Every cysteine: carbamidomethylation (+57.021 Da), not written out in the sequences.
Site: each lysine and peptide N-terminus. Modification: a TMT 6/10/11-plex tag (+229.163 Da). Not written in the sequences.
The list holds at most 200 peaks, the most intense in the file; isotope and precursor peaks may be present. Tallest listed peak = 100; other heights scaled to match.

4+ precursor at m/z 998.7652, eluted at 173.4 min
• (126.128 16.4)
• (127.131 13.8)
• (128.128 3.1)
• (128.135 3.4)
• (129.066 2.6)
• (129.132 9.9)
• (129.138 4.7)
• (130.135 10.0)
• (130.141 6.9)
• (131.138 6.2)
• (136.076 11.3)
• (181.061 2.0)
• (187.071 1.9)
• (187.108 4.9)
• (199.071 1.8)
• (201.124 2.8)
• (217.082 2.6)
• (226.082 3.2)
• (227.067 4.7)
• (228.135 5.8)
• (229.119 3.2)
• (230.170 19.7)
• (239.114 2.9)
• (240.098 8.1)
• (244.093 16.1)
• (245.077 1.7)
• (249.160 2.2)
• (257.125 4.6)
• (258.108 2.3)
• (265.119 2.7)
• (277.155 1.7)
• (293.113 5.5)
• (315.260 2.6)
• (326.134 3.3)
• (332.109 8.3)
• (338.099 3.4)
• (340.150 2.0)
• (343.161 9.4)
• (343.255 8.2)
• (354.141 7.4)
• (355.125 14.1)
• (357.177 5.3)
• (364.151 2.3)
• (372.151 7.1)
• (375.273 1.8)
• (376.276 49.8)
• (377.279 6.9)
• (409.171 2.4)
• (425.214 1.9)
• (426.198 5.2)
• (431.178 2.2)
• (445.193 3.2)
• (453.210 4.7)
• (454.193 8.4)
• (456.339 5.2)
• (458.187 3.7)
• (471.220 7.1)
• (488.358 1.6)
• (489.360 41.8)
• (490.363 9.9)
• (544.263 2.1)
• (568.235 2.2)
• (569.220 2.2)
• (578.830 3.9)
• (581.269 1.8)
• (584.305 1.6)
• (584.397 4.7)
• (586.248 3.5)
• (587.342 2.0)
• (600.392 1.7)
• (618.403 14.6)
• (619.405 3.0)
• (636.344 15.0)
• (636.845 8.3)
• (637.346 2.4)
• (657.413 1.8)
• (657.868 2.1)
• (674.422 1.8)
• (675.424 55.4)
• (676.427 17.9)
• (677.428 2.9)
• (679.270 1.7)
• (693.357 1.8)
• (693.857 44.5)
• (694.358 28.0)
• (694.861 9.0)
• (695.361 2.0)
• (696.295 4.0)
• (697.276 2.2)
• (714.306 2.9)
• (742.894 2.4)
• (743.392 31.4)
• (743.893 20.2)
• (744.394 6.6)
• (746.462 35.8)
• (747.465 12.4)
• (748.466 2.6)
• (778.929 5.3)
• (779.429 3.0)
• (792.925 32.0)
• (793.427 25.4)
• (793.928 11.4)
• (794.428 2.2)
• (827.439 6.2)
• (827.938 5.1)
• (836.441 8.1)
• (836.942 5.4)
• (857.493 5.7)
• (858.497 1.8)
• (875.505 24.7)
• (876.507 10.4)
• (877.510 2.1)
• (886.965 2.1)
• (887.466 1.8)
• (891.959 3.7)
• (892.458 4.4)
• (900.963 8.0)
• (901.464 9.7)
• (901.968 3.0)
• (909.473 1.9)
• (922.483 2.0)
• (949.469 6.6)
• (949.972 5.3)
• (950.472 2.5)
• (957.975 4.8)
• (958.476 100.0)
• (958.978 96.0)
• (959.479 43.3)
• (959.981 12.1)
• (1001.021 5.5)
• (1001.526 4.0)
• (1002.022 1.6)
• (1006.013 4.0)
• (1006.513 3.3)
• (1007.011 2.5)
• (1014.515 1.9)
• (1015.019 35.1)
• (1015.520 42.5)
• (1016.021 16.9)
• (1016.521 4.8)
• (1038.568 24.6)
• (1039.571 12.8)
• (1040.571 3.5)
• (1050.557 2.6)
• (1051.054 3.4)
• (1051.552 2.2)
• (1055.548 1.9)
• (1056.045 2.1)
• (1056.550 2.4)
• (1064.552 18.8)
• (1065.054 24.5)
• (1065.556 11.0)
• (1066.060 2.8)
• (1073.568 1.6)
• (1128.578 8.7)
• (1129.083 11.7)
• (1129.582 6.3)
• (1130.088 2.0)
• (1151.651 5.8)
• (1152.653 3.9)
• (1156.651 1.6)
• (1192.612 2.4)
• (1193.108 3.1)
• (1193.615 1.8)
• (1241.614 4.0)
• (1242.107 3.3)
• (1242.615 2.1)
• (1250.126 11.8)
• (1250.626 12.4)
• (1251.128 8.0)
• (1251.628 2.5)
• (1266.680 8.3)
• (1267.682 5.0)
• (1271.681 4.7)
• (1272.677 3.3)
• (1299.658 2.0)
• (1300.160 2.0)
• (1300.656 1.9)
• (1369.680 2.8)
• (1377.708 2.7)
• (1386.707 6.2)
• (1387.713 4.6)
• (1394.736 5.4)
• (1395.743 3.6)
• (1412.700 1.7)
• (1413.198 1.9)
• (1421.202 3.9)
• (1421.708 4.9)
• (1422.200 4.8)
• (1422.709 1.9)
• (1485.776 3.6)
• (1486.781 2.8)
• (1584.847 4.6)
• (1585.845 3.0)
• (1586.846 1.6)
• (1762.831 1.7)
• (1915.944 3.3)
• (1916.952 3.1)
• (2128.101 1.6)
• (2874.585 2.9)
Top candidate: LLQGTREEDDVVSEDLVQQDVQDLYEAGELK (prob. 99%)
Chemical formula: C166[13C]8H281N41[15N]2O63
From protein: Annexin A6 (ANXA6, P08133)
Species: Homo sapiens
Neutral mass: 3991.032 Da
Residues whose order the peaks leave open: G4-E8
Marked peaks: 376.276 y1, 489.360 y2, 618.403 y3, 675.424 y4, 746.462 y5, 875.505 y6, 1038.568 y7, 1151.651 y8, 1266.680 y9, 1394.736 y10, 343.255 b1, 456.339 b2, 584.397 b3, 1156.651 b8, 578.830 b8(2+), 1271.681 b9, 636.344 b9(2+), 1386.707 b10, 693.857 b10(2+), 1485.776 b11, 743.392 b11(2+), 1584.847 b12, 792.925 b12(2+), 836.441 b13(2+), 900.963 b14(2+), 1915.944 b15, 958.476 b15(2+), 1015.019 b16(2+), 2128.101 b17, 1064.552 b17(2+), 1128.578 b18(2+), 1192.612 b19(2+), 1250.126 b20(2+), 1299.658 b21(2+), 1421.202 b23(2+), 600.392 y3-H2O, 657.413 y4-H2O, 857.493 y6-H2O, 1377.708 y10-NH3, 1369.680 b10-NH3, 827.439 b13-H2O(2+), 891.959 b14-H2O(2+), 949.469 b15-H2O(2+), 1006.013 b16-H2O(2+), 1055.548 b17-H2O(2+), 1241.614 b20-NH3(2+), 1412.700 b23-NH3(2+), 315.260 a1, 129.066 int AG, 187.071 int GE, 187.108 int VS, 199.071 int SE-H2O, 201.124 int DL-CO, 217.082 int SE, 227.067 int ED-H2O, 228.135 int VQ, 229.119 int DL, 240.098 int EAG-H2O, 244.093 int QD, 245.077 int ED, 249.160 int LY-CO, 257.125 int QQ, 258.108 int EAG, 265.119 int YE-CO, 277.155 int LY, 293.113 int YE, 332.109 int SED, 343.161 int QDV, 357.177 int QDL, 364.151 int YEA, 372.151 int QQD, 431.178 int VSED, 445.193 int SEDL, 458.187 int DVQD, 471.220 int VQQD, 136.076 imm(Y), 230.170 tag ion, 126.128 tag reporter, 127.131 tag reporter, 128.128 tag reporter, 128.135 tag reporter, 129.132 tag reporter, 129.138 tag reporter, 130.135 tag reporter, 130.141 tag reporter, 131.138 tag reporter, 377.279 y1 13C, 490.363 y2 13C, 619.405 y3 13C, 636.845 b9(2+) 13C, 637.346 b9(2+) 13C2, 676.427 y4 13C, 677.428 y4 13C2, 694.358 b10(2+) 13C, 694.861 b10(2+) 13C2, 695.361 b10(2+) 13C3, 743.893 b11(2+) 13C, 744.394 b11(2+) 13C2, 747.465 y5 13C, 748.466 y5 13C2, 793.427 b12(2+) 13C, 793.928 b12(2+) 13C2, 794.428 b12(2+) 13C3, 827.938 b13-H2O(2+) 13C, 836.942 b13(2+) 13C, 858.497 y6-H2O 13C, 876.507 y6 13C, 877.510 y6 13C2, 892.458 b14-H2O(2+) 13C, 901.464 b14(2+) 13C, 901.968 b14(2+) 13C2, 949.972 b15-H2O(2+) 13C, 950.472 b15-H2O(2+) 13C2, 958.978 b15(2+) 13C, 959.479 b15(2+) 13C2, 959.981 b15(2+) 13C3, 1006.513 b16-H2O(2+) 13C, 1007.011 b16-H2O(2+) 13C2, 1015.520 b16(2+) 13C, 1016.021 b16(2+) 13C2, 1016.521 b16(2+) 13C3, 1039.571 y7 13C, 1040.571 y7 13C2, 1056.045 b17-H2O(2+) 13C, 1056.550 b17-H2O(2+) 13C2, 1065.054 b17(2+) 13C, 1065.556 b17(2+) 13C2, 1066.060 b17(2+) 13C3, 1129.083 b18(2+) 13C, 1129.582 b18(2+) 13C2, 1130.088 b18(2+) 13C3, 1152.653 y8 13C, 1193.108 b19(2+) 13C, 1193.615 b19(2+) 13C2, 1242.107 b20-NH3(2+) 13C, 1242.615 b20-NH3(2+) 13C2, 1250.626 b20(2+) 13C, 1251.128 b20(2+) 13C2, 1251.628 b20(2+) 13C3, 1267.682 y9 13C, 1272.677 b9 13C, 1300.160 b21(2+) 13C, 1300.656 b21(2+) 13C2, 1387.713 b10 13C, 1395.743 y10 13C, 1413.198 b23-NH3(2+) 13C, 1421.708 b23(2+) 13C, 1422.200 b23(2+) 13C2, 1422.709 b23(2+) 13C3, 1486.781 b11 13C, 1585.845 b12 13C, 1586.846 b12 13C2, 1916.952 b15 13C

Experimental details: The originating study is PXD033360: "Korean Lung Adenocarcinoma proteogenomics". The analysed material came from Homo sapiens. Sample conditions: material: lung tissue; clinical group: never-smoker lung adenocarcinoma without EGFR or ALK alteration; extract: tryptic peptides, high-pH reversed-phase fraction, global proteome; fraction: 15. Digested with trypsin. Measured on Q Exactive (HCD).